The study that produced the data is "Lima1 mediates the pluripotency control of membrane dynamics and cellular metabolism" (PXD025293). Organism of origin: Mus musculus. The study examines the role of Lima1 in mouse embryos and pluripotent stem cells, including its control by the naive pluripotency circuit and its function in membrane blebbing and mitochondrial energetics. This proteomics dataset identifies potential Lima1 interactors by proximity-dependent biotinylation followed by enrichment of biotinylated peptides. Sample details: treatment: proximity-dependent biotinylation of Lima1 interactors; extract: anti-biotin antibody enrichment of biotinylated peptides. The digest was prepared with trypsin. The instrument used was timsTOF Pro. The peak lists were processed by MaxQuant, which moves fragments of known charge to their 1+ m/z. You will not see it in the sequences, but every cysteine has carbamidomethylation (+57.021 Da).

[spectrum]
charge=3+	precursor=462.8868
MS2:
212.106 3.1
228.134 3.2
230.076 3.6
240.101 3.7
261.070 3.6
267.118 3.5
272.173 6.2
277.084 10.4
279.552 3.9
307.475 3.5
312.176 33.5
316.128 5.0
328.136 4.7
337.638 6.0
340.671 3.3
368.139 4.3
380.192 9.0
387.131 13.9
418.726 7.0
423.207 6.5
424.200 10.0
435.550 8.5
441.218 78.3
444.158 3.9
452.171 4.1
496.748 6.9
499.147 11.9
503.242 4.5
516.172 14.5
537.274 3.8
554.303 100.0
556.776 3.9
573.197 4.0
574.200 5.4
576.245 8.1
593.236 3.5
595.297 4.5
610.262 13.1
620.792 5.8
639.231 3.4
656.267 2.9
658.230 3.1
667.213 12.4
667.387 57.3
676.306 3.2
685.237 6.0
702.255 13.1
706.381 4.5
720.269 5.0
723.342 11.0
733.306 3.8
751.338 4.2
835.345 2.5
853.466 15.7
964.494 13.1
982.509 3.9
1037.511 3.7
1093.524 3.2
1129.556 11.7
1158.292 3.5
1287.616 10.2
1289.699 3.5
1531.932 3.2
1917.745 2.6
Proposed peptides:
1) EQM[Oxidation]EWLIEHR [99%]
Elemental formula: C60H91N17O19S
Error: -0.9 ppm
Source protein: Cullin-5 (Cul5, Q9D5V5)
Species: Mus musculus
Order taken from the database: E1-Q2, H9-R10
Ion assignments:
y3-H2O++	212.106
b2-H2O	240.101
internal M[Oxidation]E	277.084
y2	312.176
internal EW	316.128
internal IEH	380.192
b3-H2O	387.131
y6-NH3++	418.726
y3-H2O	423.207
y3-NH3	424.200
y3	441.218
b4-H2O	516.172
y4-NH3	537.274
y4	554.303
internal M[Oxidation]EWL	576.245
y9-NH3++	620.792
b5-CH4SO	656.267
y5	667.387
b5-H2O	702.255
b5	720.269
y6	853.466
y7-H2O	964.494
y7	982.509
y8	1129.556